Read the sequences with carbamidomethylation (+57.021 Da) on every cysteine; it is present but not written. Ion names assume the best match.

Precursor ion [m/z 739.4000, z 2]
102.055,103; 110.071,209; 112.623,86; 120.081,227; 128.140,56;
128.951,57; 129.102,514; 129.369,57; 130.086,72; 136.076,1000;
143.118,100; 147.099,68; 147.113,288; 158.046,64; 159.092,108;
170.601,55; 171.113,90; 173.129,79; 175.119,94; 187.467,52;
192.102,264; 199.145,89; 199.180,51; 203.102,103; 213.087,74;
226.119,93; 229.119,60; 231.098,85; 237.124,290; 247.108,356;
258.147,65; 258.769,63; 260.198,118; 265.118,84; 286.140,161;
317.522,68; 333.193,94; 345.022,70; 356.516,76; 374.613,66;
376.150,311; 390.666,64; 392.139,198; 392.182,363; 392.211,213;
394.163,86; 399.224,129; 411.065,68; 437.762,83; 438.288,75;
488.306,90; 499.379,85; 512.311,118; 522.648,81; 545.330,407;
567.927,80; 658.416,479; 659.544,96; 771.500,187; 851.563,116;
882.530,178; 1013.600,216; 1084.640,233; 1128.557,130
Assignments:
| m/z | ion |
|---|---|
| 147.11 | y1 +K |
| 260.20 | y2 +I |
| 488.31 | y4 +DI |
| 545.33 | y5 +G |
| 658.42 | y6 +L |
| 771.50 | y7 +L |
| 1013.60 | y9 +NQ |
| 1084.64 | y10 +A |
| 265.12 | b2 +YT |
| 394.16 | b3 +E |
| 129.10 | y1-H2O |
| 130.09 | y1-NH3 |
| 882.53 | y8-NH3 |
| 247.11 | b2-H2O |
| 376.15 | b3-H2O |
| 237.12 | a2 |
| 143.12 | int. LG-CO |
| 171.11 | int. LG |
| 203.10 | int. TE-CO |
| 213.09 | int. TE-H2O |
| 229.12 | int. DI |
| 231.10 | int. TE |
| 286.14 | int. LGD |
| 399.22 | int. LLGD |
| 102.06 | immonium E |
| 136.08 | immonium Y |
Sequence: YTEANQLLGDIIK
Confidence in the match: secure
Also possible: none in contention
Modifications: none; Formula: C66H108N16O22; Precursor error: +2.1 ppm; Intensity explained: 59%; Precursor neutral mass: 1476.785 Da; Residues whose order the peaks leave open: Y1-T2, N5-Q6, D10-I11

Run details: Biological source: Schistosoma mansoni. Sample details: material: esophageal fragment; time: adult, 45 days after mouse infection. The proteins underwent trypsin digestion.